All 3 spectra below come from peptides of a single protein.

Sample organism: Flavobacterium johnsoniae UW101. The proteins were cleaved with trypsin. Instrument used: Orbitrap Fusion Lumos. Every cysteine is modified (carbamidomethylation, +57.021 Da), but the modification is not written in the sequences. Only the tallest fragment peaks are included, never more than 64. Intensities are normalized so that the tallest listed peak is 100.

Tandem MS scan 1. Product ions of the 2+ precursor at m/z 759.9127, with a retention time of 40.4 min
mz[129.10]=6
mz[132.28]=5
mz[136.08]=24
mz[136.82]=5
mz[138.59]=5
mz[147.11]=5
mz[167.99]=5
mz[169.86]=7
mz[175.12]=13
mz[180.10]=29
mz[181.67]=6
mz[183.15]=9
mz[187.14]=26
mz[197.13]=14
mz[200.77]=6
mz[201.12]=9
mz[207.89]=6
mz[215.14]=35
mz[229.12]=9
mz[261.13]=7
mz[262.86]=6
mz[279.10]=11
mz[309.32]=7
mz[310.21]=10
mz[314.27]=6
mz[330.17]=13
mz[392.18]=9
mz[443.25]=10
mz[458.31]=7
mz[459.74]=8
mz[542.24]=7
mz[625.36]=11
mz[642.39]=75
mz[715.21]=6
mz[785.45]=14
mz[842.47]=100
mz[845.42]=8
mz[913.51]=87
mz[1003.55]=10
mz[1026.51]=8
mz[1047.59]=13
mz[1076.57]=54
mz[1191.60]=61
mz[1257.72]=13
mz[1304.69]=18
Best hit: LTIDYAGE[Methyl]PSLGIR
Match confidence: 0.90
Alternatives: none
Peak annotations:
* 175.12 = y1
* 458.31 = y4
* 642.39 = y6
* 785.45 = y7
* 842.47 = y8
* 913.51 = y9
* 1076.57 = y10
* 1191.60 = y11
* 1304.69 = y12
* 215.14 = b2
* 443.25 = b4
* 625.36 = y6-NH3
* 197.13 = b2-H2O
* 310.21 = b3-H2O
* 187.14 = a2
* 201.12 = SL internal
* 229.12 = ID internal
* 279.10 = DY internal
* 330.17 = TID internal
* 392.18 = IDY internal
* 136.08 = immonium Y

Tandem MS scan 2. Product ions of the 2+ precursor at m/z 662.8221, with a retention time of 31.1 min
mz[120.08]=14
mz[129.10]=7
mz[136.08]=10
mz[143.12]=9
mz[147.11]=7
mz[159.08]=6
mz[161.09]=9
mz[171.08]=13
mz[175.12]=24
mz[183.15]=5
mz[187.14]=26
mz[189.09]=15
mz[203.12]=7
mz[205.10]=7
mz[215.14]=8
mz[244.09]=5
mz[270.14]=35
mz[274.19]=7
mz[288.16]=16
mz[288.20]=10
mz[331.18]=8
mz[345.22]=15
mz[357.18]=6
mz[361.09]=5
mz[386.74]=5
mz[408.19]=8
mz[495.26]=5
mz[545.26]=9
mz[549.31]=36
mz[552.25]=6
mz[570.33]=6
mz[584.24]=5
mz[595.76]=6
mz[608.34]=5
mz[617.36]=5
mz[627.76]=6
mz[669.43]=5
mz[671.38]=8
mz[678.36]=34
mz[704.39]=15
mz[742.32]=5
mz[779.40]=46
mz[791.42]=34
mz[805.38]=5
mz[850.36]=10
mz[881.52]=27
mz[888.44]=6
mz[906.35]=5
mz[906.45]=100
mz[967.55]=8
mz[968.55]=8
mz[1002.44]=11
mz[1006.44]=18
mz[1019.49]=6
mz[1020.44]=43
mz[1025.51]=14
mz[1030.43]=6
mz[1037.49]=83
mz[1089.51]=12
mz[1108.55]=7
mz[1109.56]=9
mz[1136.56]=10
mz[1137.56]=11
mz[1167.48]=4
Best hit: TSVMN[Deamidated]SSSIELR
Match confidence: 0.99
Alternatives: none
Peak annotations:
* 175.12 = y1
* 288.20 = y2
* 617.36 = y5
* 704.39 = y6
* 791.42 = y7
* 906.45 = y8
* 1037.49 = y9
* 1136.56 = y10
* 189.09 = b2
* 288.16 = b3
* 888.44 = y8-H2O
* 1019.49 = y9-H2O
* 171.08 = b2-H2O
* 270.14 = b3-H2O
* 161.09 = a2
* 1137.56 = y10 13C

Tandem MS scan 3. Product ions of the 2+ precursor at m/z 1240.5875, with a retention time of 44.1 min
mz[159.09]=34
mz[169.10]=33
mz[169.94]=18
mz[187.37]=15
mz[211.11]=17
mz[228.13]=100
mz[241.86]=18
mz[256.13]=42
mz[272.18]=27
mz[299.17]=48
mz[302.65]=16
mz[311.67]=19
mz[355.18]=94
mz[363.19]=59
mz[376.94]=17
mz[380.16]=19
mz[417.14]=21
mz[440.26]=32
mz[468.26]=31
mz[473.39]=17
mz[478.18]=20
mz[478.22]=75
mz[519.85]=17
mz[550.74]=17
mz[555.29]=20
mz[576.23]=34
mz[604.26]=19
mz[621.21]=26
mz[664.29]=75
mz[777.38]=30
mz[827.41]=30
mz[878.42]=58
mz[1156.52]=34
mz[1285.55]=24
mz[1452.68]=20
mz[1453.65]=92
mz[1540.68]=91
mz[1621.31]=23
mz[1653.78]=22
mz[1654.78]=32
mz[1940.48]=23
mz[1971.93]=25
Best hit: VQASSPAWISPAEYDTLWN[Deamidated]SEK
Match confidence: 0.99
Alternatives: none
Peak annotations:
* 363.19 = y3
* 478.22 = y4
* 664.29 = y5
* 777.38 = y6
* 878.42 = y7
* 1156.52 = y9
* 1285.55 = y10
* 1453.65 = y12
* 1540.68 = y13
* 1653.78 = y14
* 228.13 = b2
* 299.17 = b3
* 827.41 = b8
* 211.11 = b2-NH3
* 169.10 = PA internal
* 256.13 = SPA internal
* 355.18 = PAW internal
* 468.26 = PAWI internal
* 555.29 = PAWIS internal
* 576.23 = PAEYD internal
* 159.09 = immonium W
* 1654.78 = y14 13C

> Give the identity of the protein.
T9SS type A sorting domain-containing protein (Fjoh_3777, A5FDD4).

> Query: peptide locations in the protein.
VQASSPAWISPAEYDTLWNSEK (89-110), LTIDYAGEPSLGIR (295-308), TSVMNSSSIELR (339-350).

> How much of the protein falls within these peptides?
Coverage 4% (48/1163 residues).